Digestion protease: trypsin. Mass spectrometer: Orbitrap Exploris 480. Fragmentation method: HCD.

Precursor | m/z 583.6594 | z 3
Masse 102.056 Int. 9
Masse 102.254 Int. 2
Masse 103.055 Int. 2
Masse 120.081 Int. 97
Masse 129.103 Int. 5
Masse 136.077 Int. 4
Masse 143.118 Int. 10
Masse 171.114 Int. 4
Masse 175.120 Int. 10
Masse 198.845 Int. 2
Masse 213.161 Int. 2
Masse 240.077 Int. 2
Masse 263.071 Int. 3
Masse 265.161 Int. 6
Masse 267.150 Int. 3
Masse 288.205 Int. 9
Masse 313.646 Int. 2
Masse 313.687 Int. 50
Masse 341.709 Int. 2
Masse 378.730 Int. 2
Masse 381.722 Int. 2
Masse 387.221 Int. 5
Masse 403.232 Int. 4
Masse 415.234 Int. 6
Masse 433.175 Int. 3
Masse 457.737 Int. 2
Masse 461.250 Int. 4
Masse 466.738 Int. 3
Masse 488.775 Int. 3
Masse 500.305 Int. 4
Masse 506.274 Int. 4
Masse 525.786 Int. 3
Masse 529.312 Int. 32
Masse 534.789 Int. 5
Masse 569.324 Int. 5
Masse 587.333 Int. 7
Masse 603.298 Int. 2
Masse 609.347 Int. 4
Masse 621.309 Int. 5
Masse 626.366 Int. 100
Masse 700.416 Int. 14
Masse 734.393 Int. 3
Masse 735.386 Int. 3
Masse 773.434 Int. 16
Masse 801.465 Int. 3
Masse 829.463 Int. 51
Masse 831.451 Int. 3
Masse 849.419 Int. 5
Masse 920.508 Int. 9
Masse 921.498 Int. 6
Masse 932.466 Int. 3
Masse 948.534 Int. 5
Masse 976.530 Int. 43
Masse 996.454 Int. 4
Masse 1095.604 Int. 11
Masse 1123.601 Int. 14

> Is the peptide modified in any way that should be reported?
None to report.

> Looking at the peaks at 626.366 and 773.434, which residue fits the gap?
The interval measures 147.068 and matches phenylalanine (F), residue mass 147.068.

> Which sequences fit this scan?
#1 RPFVSLEFFPPKER	0.99

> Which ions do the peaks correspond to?
102.056: E immonium
120.081: F immonium
175.120: y1
265.161: y4++
313.687: y5++
341.709: b6-H2O++
387.221: y6++
415.234: b7++
500.305: b4
529.312: y4
569.324: b5-H2O
587.333: b5
626.366: y5
700.416: b6
773.434: y6
801.465: a7
829.463: b7
920.508: y7
948.534: a8
976.530: b8
1095.604: a9
1123.601: b9

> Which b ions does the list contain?
b4, b5, b6, b7, b8 and b9.